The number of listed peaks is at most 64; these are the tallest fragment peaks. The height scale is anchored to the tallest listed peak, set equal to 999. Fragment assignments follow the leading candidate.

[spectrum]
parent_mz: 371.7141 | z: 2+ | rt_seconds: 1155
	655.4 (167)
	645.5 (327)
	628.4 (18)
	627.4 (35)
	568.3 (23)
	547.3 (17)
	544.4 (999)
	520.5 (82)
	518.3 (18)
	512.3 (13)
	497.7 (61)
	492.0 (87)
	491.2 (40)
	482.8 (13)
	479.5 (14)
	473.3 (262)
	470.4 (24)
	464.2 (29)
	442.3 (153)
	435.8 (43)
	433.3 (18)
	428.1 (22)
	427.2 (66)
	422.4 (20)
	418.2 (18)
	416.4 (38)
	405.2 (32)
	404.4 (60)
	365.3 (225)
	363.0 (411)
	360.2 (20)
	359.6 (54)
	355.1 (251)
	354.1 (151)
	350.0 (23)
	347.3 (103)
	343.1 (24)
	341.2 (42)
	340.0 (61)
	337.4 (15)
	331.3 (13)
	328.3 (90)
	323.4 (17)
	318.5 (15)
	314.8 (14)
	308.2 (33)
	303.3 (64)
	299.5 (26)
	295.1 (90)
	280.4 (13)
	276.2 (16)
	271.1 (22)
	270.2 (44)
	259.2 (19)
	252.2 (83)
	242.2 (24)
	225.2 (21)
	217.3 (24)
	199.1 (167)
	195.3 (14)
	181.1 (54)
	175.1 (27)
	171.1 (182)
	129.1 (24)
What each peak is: 303.3 y(2) | 416.4 y(3) | 473.3 y(4) | 544.4 y(5) | 645.5 y(6) | 199.1 b(2) | 270.2 b(3) | 568.3 b(6) | 627.4 y(6)-H2O | 181.1 b(2)-H2O | 252.2 b(3)-H2O | 171.1 a(2) | 242.2 a(3) | 363.0 p-H2O 2+
Match: PTAGLQR, almost certain
Calculated mass: 741.4133 Da; Precursor error: +0.4 ppm; Cleavages seen: 6 of 6; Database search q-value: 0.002; Residues whose order the peaks leave open: none

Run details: Digestion: trypsin. Fragment m/z values are accurate only to about 0.5.